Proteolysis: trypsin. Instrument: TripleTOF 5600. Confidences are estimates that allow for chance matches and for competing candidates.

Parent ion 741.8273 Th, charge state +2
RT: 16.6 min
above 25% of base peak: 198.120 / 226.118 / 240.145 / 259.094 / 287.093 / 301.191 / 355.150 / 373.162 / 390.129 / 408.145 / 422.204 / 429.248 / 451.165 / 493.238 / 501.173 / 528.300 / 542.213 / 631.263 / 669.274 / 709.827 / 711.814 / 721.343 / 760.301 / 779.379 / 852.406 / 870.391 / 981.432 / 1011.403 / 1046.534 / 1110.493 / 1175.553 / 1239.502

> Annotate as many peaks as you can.
y3: 422.204
y4: 493.238
y6: 721.343
y7: 852.406
y8: 981.432
y9: 1110.493
y10: 1239.502
b3: 373.162
b5: 631.263
b2-H2O: 226.118
parent-CH4SO++: 709.827
int(EEM): 390.129

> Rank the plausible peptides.
DKEEEMEVAM[+15.9949]QK (99%)

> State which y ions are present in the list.
y3, y4, y6, y7, y8, y9 and y10.

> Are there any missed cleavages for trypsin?
1, located after K2.

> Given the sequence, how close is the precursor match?
+1.5 ppm, based on a calculated m/z of 741.8262.